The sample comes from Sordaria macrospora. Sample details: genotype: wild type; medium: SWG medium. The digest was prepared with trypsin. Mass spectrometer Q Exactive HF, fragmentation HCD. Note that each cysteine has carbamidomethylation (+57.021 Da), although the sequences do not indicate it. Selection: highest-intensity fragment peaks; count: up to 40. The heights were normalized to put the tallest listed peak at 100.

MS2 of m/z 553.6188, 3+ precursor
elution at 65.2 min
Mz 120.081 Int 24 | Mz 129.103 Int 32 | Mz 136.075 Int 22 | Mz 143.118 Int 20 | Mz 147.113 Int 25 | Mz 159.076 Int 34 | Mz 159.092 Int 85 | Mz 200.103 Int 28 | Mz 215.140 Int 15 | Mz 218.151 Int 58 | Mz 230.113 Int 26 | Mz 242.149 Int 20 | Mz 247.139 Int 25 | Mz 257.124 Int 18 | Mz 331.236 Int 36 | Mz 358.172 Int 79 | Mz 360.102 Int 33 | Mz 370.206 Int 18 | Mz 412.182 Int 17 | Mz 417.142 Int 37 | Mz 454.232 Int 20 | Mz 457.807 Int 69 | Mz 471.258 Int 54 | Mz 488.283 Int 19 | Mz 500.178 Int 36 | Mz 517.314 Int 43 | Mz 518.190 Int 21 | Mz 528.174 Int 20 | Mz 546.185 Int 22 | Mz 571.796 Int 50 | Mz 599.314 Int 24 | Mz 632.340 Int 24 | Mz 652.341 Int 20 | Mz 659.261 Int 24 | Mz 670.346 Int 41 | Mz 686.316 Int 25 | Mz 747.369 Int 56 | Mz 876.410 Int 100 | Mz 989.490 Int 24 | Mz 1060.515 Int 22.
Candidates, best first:
  TGAQLQAIEDDWLAK (confident, 99%)
Theoretical neutral mass: 1657.8312 Da; Error: +2.1 ppm; Intensity explained: 70%; Backbone bonds with an ion: 13 of 14; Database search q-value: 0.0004; Measured neutral mass: 1657.835 Da; Stretches of unproven order: T1-G2
Explained peaks:
Mz 120.081 Int 24 none | Mz 129.103 Int 32 y1-H2O | Mz 136.075 Int 22 none | Mz 143.118 Int 20 none | Mz 147.113 Int 25 y1 | Mz 159.076 Int 34 b2 | Mz 159.092 Int 85 Imm-W | Mz 200.103 Int 28 AQ internal | Mz 215.140 Int 15 none | Mz 218.151 Int 58 y2 | Mz 230.113 Int 26 b3 | Mz 242.149 Int 20 QL internal | Mz 247.139 Int 25 none | Mz 257.124 Int 18 GAQ internal | Mz 331.236 Int 36 y3 | Mz 358.172 Int 79 b4 | Mz 360.102 Int 33 EDD internal | Mz 370.206 Int 18 QLQ internal | Mz 412.182 Int 17 none | Mz 417.142 Int 37 DDW internal | Mz 454.232 Int 20 b5-NH3 | Mz 457.807 Int 69 none | Mz 471.258 Int 54 b5 | Mz 488.283 Int 19 none | Mz 500.178 Int 36 none | Mz 517.314 Int 43 y4 | Mz 518.190 Int 21 none | Mz 528.174 Int 20 none | Mz 546.185 Int 22 EDDW internal | Mz 571.796 Int 50 none | Mz 599.314 Int 24 b6 | Mz 632.340 Int 24 y5 | Mz 652.341 Int 20 b7-H2O | Mz 659.261 Int 24 none | Mz 670.346 Int 41 b7 | Mz 686.316 Int 25 none | Mz 747.369 Int 56 y6 | Mz 876.410 Int 100 y7 | Mz 989.490 Int 24 y8 | Mz 1060.515 Int 22 none.